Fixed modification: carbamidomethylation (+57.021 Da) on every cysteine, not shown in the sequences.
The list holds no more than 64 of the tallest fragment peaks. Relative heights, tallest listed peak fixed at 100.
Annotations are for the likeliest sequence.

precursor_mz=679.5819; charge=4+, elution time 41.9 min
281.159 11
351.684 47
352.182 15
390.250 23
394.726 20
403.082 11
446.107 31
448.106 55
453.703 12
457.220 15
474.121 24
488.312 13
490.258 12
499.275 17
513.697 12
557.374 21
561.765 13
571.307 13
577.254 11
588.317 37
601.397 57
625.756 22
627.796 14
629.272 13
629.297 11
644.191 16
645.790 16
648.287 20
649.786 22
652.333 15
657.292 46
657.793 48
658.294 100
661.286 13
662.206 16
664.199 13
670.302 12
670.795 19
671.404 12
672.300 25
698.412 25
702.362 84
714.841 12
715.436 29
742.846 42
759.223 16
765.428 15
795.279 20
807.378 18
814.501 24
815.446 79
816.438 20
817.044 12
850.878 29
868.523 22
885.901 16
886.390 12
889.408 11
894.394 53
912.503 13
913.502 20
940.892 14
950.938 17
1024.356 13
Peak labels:
765.43  y6
742.85  y13(2+)
850.88  y15(2+) +SE
894.39  y16(2+) +S
950.94  y17(2+) +L
588.32  b5
702.36  b6 +N
351.68  b6(2+)
815.45  b7 +L
499.28  b9-18(2+)
Best hit: HLHSLNLLSSEGGSHEHDINFLMK (0.90)
Modifications: none
Intensity explained: 27%
Bonds covered: 7 of 23
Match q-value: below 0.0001
Measured neutral mass: 2714.298 Da
Order not shown by the fragments: H1-L5, S10-E11, G12-D18, I19-K24

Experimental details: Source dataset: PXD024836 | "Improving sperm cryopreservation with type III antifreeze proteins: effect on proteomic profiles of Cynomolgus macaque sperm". Conditions of this sample: organism: Macaca fascicularis; material: sperm. Proteolysis was carried out with trypsin. Mass spectrometer used: timsTOF Pro.